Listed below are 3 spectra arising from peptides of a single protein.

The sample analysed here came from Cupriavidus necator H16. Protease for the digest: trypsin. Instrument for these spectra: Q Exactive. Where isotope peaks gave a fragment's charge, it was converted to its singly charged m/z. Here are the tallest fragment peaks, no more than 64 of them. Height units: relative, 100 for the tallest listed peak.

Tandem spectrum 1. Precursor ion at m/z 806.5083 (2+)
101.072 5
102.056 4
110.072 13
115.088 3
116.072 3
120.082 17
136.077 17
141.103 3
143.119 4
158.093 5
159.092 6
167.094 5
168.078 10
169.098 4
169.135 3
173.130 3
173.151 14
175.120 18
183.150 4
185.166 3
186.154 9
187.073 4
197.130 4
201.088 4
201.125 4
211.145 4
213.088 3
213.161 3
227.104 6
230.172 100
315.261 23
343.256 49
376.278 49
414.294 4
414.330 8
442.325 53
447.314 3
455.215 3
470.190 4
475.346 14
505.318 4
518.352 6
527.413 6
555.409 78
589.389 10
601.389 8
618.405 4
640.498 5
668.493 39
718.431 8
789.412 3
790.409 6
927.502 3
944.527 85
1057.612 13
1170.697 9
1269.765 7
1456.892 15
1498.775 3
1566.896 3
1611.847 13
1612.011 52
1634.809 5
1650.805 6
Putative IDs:
- [TMT6plex]-LVLIPEENVK[TMT6plex] (0.99)
Explained peaks:
101.072 5 ?
102.056 4 imm E
110.072 13 ?
115.088 3 ?
116.072 3 ?
120.082 17 ?
136.077 17 ?
141.103 3 ?
143.119 4 ?
158.093 5 ?
159.092 6 ?
167.094 5 ?
168.078 10 ?
169.098 4 ?
169.135 3 ?
173.130 3 ?
173.151 14 ?
175.120 18 ?
183.150 4 int(IP-CO)
185.166 3 int(VL-CO)
186.154 9 ?
187.073 4 ?
197.130 4 ?
201.088 4 ?
201.125 4 ?
211.145 4 int(IP)
213.088 3 ?
213.161 3 int(VL)
227.104 6 int(PE)
230.172 100 cleaved tag
315.261 23 a1
343.256 49 b1
376.278 49 y1
414.294 4 ?
414.330 8 a2
442.325 53 b2
447.314 3 ?
455.215 3 ?
470.190 4 int(PEEN)
475.346 14 y2
505.318 4 ?
518.352 6 ?
527.413 6 a3
555.409 78 b3
589.389 10 y3
601.389 8 ?
618.405 4 ?
640.498 5 a4
668.493 39 b4
718.431 8 y4
789.412 3 ?
790.409 6 ?
927.502 3 y6-NH3
944.527 85 y6
1057.612 13 y7
1170.697 9 y8
1269.765 7 y9
1456.892 15 ?
1498.775 3 ?
1566.896 3 ?
1611.847 13 ?
1612.011 52 precursor
1634.809 5 ?
1650.805 6 ?

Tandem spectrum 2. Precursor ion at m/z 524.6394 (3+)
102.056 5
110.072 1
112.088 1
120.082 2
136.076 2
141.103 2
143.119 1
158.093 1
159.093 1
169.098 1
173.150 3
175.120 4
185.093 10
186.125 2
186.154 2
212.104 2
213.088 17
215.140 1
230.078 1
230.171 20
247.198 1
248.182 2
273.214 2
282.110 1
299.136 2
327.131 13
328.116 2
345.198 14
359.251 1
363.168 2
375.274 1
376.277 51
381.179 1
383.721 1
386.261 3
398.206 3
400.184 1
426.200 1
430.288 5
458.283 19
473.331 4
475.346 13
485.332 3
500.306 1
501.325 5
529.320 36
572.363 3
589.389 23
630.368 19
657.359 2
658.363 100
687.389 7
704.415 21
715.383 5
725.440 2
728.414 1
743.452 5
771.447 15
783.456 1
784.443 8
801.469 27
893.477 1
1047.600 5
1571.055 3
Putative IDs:
- [TMT6plex]-DLAEIPDNVK[TMT6plex] (0.99)
Explained peaks:
102.056 5 imm E
110.072 1 ?
112.088 1 ?
120.082 2 ?
136.076 2 ?
141.103 2 ?
143.119 1 ?
158.093 1 ?
159.093 1 ?
169.098 1 ?
173.150 3 ?
175.120 4 ?
185.093 10 int(PD-CO)
186.125 2 ?
186.154 2 ?
212.104 2 ?
213.088 17 int(PD)
215.140 1 ?
230.078 1 int(DN)
230.171 20 cleaved tag
247.198 1 ?
248.182 2 ?
273.214 2 ?
282.110 1 ?
299.136 2 ?
327.131 13 int(PDN)
328.116 2 ?
345.198 14 b1
359.251 1 y1-NH3
363.168 2 ?
375.274 1 ?
376.277 51 y1
381.179 1 ?
383.721 1 ?
386.261 3 ?
398.206 3 ?
400.184 1 ?
426.200 1 int(PDNV)
430.288 5 a2
458.283 19 b2
473.331 4 ?
475.346 13 y2
485.332 3 ?
500.306 1 ?
501.325 5 a3
529.320 36 b3
572.363 3 y3-NH3
589.389 23 y3
630.368 19 a4
657.359 2 ?
658.363 100 b4
687.389 7 y4-NH3
704.415 21 y4
715.383 5 ?
725.440 2 ?
728.414 1 ?
743.452 5 a5
771.447 15 b5
783.456 1 y5-H2O
784.443 8 y5-NH3
801.469 27 y5
893.477 1 ?
1047.600 5 ?
1571.055 3 ?

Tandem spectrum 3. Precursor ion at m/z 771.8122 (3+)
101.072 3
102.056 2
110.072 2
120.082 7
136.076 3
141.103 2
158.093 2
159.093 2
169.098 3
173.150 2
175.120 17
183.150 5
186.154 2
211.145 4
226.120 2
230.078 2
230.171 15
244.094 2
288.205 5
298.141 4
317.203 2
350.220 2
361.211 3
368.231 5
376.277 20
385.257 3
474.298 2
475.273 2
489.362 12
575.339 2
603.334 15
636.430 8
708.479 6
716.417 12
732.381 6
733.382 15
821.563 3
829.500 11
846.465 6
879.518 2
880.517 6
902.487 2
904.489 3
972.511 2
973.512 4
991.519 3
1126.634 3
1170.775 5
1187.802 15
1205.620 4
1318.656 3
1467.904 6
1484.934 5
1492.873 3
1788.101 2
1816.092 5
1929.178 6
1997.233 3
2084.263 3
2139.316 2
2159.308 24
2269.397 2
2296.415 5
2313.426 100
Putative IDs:
- [TMT6plex]-SGTQLLPAEPIRLPLLPLR (0.99)
Explained peaks:
101.072 3 imm Q
102.056 2 imm E
110.072 2 ?
120.082 7 ?
136.076 3 ?
141.103 2 ?
158.093 2 y1-NH3
159.093 2 ?
169.098 3 ?
173.150 2 ?
175.120 17 y1
183.150 5 ?
186.154 2 ?
211.145 4 ?
226.120 2 ?
230.078 2 ?
230.171 15 cleaved tag
244.094 2 ?
288.205 5 y2
298.141 4 int(PAE)
317.203 2 b1
350.220 2 ?
361.211 3 ?
368.231 5 y3-NH3
376.277 20 ?
385.257 3 y3
474.298 2 ?
475.273 2 b3
489.362 12 ?
575.339 2 a4
603.334 15 b4
636.430 8 ?
708.479 6 y6
716.417 12 b5
732.381 6 ?
733.382 15 ?
821.563 3 y7
829.500 11 b6
846.465 6 ?
879.518 2 ?
880.517 6 ?
902.487 2 ?
904.489 3 ?
972.511 2 ?
973.512 4 ?
991.519 3 ?
1126.634 3 b9
1170.775 5 y10-NH3
1187.802 15 y10
1205.620 4 ?
1318.656 3 ?
1467.904 6 y13-NH3
1484.934 5 y13
1492.873 3 b12
1788.101 2 a15
1816.092 5 b15
1929.178 6 b16
1997.233 3 y18
2084.263 3 ?
2139.316 2 b18
2159.308 24 ?
2269.397 2 ?
2296.415 5 ?
2313.426 100 precursor

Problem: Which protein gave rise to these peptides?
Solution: Lon protease (lon, Q0KBK2).

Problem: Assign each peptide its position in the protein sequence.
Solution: SGTQLLPAEPIRLPLLPLR (3-21), LVLIPEENVK (736-745), DLAEIPDNVK (746-755).

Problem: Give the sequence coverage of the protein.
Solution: 39 of 804 amino acid residues (5%).